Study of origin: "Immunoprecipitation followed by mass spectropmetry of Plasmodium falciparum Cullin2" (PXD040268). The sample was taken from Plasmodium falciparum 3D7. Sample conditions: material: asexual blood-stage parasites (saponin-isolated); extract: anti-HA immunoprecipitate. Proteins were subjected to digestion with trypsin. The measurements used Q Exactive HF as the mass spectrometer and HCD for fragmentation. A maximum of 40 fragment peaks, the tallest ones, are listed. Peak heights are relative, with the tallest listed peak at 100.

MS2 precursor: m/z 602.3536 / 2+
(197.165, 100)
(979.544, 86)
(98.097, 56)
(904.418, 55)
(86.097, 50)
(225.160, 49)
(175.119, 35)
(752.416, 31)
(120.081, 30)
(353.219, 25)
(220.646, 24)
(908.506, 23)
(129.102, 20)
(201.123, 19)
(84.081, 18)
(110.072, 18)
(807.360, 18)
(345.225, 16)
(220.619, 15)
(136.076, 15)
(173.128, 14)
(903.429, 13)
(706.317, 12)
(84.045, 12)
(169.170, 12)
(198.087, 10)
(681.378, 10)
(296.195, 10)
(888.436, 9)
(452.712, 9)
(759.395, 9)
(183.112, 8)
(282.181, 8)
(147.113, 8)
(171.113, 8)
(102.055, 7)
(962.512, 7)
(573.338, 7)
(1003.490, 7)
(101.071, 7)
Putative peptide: [Delta:H(2)C(2)]-VVAGVANALAHR (confidence 70%)
Ion assignments: 197.165 a_2, 979.544 y_10, 98.097 a_1, 86.097 Imm-L/I, 225.160 b_2, 175.119 y_1, 752.416 y_7, 353.219 b_4, 908.506 y_9, 110.072 Imm-H, 681.378 y_6, 296.195 b_3, 171.113 VA internal, 962.512 y_10-NH3